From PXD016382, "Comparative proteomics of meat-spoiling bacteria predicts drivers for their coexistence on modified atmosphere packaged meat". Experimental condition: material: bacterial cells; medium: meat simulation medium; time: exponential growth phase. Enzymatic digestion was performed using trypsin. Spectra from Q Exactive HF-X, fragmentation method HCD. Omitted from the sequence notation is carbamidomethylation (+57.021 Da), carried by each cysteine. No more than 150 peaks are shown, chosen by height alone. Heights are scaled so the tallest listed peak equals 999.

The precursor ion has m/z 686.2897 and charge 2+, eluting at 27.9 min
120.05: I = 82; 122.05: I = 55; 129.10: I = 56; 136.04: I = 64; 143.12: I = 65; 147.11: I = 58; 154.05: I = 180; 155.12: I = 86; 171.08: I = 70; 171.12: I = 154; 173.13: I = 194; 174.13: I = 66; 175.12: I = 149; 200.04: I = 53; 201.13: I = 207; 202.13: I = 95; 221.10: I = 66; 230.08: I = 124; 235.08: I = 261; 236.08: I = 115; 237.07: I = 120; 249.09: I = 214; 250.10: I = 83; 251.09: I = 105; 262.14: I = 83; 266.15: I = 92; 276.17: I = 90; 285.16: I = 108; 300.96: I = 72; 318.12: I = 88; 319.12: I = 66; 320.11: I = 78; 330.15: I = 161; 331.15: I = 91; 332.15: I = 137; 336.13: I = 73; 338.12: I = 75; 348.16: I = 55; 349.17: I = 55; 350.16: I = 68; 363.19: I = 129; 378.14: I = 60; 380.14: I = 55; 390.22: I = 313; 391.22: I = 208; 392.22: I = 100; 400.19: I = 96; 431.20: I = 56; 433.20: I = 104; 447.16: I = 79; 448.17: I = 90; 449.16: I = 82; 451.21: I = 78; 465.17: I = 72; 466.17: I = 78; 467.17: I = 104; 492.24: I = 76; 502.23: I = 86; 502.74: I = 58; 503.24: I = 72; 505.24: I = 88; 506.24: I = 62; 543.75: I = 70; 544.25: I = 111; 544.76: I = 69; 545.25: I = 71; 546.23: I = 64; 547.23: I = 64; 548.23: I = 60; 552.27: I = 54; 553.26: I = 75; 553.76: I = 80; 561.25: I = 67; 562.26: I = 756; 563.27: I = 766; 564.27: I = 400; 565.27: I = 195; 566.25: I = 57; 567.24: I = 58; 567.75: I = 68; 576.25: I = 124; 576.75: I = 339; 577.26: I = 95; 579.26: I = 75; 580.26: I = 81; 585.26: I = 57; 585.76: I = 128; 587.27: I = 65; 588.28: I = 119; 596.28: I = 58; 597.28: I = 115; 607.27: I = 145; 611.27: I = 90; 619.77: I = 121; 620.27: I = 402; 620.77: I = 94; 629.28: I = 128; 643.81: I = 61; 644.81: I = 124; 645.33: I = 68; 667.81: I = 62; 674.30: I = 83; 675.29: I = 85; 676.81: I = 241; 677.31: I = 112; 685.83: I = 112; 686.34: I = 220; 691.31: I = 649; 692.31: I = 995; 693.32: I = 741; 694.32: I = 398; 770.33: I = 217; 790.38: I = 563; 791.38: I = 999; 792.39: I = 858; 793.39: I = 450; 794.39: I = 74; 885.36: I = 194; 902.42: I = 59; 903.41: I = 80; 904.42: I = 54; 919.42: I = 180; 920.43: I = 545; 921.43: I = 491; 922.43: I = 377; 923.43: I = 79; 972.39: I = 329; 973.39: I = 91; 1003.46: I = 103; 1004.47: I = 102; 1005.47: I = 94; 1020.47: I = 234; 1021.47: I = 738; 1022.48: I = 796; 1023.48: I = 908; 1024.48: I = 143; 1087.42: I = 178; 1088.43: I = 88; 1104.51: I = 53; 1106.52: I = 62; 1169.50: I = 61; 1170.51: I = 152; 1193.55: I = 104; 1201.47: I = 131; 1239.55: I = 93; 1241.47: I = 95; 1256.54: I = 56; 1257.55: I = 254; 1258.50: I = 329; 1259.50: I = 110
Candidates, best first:
- LGNDSDYDETDK | high
Modified residues: none; Formula: C55H82N14O27; Calculated mass: 1370.5474 Da; Share of listed intensity explained: 10%; Cleavages seen: 11 of 11; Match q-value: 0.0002; Source protein: Maltodextrin-binding protein (RAK27_08035, A0AAW9JVF5); Protein's organism: Carnobacterium maltaromaticum; Measured neutral mass: 1370.565 Da; Residues the ladder does not order: none
Peak identities:
  147.11 y1
  262.14 y2
  363.19 y3
  492.24 y4
  607.27 y5
  770.33 y6
  885.36 y7
  972.39 y8
  1087.42 y9
  1201.47 y10
  1258.50 y11
  171.12 b2
  285.16 b3
  400.19 b4
  129.10 y1-H2O
  1241.47 y11-NH3
  143.12 a2
  973.39 y8 isotope
  1088.43 y9 isotope
  1259.50 y11 isotope